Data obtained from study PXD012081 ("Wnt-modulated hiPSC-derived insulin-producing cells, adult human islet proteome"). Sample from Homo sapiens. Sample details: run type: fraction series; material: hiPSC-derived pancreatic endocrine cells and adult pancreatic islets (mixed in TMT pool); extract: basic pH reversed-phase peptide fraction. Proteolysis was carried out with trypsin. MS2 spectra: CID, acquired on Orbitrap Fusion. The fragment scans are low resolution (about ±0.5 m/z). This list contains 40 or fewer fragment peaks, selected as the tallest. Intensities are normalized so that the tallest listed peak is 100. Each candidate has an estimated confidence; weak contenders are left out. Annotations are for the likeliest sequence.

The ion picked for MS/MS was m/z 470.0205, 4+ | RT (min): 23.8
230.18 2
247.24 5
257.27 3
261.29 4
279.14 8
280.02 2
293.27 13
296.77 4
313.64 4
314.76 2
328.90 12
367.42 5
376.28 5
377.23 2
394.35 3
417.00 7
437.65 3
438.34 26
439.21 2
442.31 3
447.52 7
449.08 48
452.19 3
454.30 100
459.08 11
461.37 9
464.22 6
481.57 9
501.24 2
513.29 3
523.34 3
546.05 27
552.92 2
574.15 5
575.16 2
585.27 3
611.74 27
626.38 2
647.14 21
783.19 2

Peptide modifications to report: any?
Yes, specifically a TMT 6/10/11-plex tag on the N-terminus, oxidation on M1, a TMT 6/10/11-plex tag on K9 and a TMT 6/10/11-plex tag on K10.

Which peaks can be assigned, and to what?
376.28 y1
481.57 y4++
546.05 y5++
611.74 y6++
647.14 y7++
585.27 b3
293.27 b3++
328.90 b4++
394.35 b5++
459.08 b6++
523.34 b7++

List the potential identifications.
- (+229.16)-M(+15.99)AHAMEEVK(+229.16)K(+229.16), high

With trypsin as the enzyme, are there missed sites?
Count: 1. Location: after K9.

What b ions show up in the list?
b3, b4, b5, b6 and b7.